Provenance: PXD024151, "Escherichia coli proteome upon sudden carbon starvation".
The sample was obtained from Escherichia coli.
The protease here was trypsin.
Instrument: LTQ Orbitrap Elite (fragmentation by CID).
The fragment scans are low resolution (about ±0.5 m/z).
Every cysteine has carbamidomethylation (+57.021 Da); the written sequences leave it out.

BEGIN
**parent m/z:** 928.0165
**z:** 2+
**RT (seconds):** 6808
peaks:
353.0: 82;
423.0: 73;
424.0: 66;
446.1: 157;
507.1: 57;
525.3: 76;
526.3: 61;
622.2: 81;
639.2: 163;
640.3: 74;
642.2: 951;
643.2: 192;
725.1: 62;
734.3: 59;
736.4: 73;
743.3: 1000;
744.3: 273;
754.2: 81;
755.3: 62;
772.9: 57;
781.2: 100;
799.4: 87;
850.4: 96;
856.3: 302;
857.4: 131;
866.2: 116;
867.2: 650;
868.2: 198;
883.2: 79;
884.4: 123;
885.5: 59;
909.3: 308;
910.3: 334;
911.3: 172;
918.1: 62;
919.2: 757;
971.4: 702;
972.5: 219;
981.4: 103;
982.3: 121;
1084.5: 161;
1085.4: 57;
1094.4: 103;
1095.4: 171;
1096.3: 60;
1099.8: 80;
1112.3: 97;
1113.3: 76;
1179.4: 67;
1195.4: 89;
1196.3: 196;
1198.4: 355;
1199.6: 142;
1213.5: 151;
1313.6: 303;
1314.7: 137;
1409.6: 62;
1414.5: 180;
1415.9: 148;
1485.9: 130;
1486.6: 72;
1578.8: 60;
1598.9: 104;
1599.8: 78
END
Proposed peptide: QQLATDNIDITPVSVIK (near certain)
Elemental formula: C81H139N21O28
Explained intensity: 79%
Cleavages seen: 10 of 16
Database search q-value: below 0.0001
Protein: Ribokinase (rbsK, P0A9J7)
Location: 75-91
Species: Escherichia coli
Order not fixed by the main ion series: L3-A4, P12-V13, S14-K17
Ion assignments:
m/z 353.0: b3-NH3
m/z 423.0: b4-H2O
m/z 446.1: y4
m/z 525.3: b5-NH3
m/z 639.2: b6-H2O
m/z 640.3: b6-H2O M+1
m/z 642.2: y6
m/z 643.2: y6 M+1
m/z 734.3: y14-H2O²⁺
m/z 743.3: y7
m/z 744.3: y7 M+1
m/z 754.2: b7-NH3
m/z 856.3: y8
m/z 857.4: y8 M+1
m/z 866.2: b8-H2O
m/z 867.2: b8-NH3
m/z 868.2: b8-NH3 M+1
m/z 884.4: b8
m/z 885.5: b8 M+1
m/z 919.2: parent-H2O²⁺
m/z 971.4: y9
m/z 972.5: y9 M+1
m/z 981.4: b9-H2O
m/z 982.3: b9-NH3
m/z 1084.5: y10
m/z 1085.4: y10 M+1
m/z 1094.4: b10-H2O
m/z 1095.4: b10-NH3
m/z 1096.3: b10-NH3 M+1
m/z 1112.3: b10
m/z 1113.3: b10 M+1
m/z 1195.4: b11-H2O
m/z 1196.3: b11-NH3
m/z 1198.4: y11
m/z 1213.5: b11
m/z 1313.6: y12
m/z 1314.7: y12 M+1
m/z 1409.6: b13
m/z 1414.5: y13
m/z 1598.9: y15
m/z 1599.8: y15 M+1